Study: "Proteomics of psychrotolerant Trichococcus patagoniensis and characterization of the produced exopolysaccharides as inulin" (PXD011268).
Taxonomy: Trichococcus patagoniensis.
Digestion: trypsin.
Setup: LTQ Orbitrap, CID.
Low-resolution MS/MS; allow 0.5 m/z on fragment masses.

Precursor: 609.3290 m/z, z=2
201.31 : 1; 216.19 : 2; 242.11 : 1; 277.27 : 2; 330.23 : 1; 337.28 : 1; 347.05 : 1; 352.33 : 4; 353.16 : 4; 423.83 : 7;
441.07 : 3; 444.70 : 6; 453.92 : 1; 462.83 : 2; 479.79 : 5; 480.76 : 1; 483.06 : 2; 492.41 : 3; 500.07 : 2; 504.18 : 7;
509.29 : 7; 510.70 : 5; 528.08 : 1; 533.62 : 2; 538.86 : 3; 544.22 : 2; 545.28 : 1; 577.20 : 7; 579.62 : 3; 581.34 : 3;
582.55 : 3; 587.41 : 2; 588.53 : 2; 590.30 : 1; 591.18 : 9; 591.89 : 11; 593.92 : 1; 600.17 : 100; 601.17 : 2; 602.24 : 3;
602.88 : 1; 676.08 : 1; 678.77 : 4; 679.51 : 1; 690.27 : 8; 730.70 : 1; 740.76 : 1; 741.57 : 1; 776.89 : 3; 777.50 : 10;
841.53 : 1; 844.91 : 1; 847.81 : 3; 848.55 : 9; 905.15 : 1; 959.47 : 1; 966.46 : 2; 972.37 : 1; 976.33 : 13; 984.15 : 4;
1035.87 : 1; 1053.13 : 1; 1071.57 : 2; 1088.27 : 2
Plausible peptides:
#1 QIQASSVNGSVK (confident)
PTMs: none
Peak assignments:
201.31 : 1 <unassigned>; 216.19 : 2 <unassigned>; 242.11 : 1 <unassigned>; 277.27 : 2 <unassigned>; 330.23 : 1 <unassigned>; 337.28 : 1 <unassigned>; 347.05 : 1 <unassigned>; 352.33 : 4 <unassigned>; 353.16 : 4 <unassigned>; 423.83 : 7 <unassigned>;
441.07 : 3 <b4>; 444.70 : 6 <unassigned>; 453.92 : 1 <unassigned>; 462.83 : 2 <unassigned>; 479.79 : 5 <unassigned>; 480.76 : 1 <unassigned>; 483.06 : 2 <unassigned>; 492.41 : 3 <unassigned>; 500.07 : 2 <unassigned>; 504.18 : 7 <y5>;
509.29 : 7 <unassigned>; 510.70 : 5 <unassigned>; 528.08 : 1 <unassigned>; 533.62 : 2 <unassigned>; 538.86 : 3 <unassigned>; 544.22 : 2 <unassigned>; 545.28 : 1 <unassigned>; 577.20 : 7 <unassigned>; 579.62 : 3 <unassigned>; 581.34 : 3 <unassigned>;
582.55 : 3 <unassigned>; 587.41 : 2 <unassigned>; 588.53 : 2 <unassigned>; 590.30 : 1 <unassigned>; 591.18 : 9 <unassigned>; 591.89 : 11 <unassigned>; 593.92 : 1 <unassigned>; 600.17 : 100 <p-H2O^2>; 601.17 : 2 <unassigned>; 602.24 : 3 <unassigned>;
602.88 : 1 <unassigned>; 676.08 : 1 <unassigned>; 678.77 : 4 <unassigned>; 679.51 : 1 <unassigned>; 690.27 : 8 <y7>; 730.70 : 1 <unassigned>; 740.76 : 1 <unassigned>; 741.57 : 1 <unassigned>; 776.89 : 3 <unassigned>; 777.50 : 10 <y8>;
841.53 : 1 <unassigned>; 844.91 : 1 <unassigned>; 847.81 : 3 <unassigned>; 848.55 : 9 <y9>; 905.15 : 1 <unassigned>; 959.47 : 1 <unassigned>; 966.46 : 2 <unassigned>; 972.37 : 1 <unassigned>; 976.33 : 13 <y10>; 984.15 : 4 <unassigned>;
1035.87 : 1 <unassigned>; 1053.13 : 1 <unassigned>; 1071.57 : 2 <unassigned>; 1088.27 : 2 <unassigned>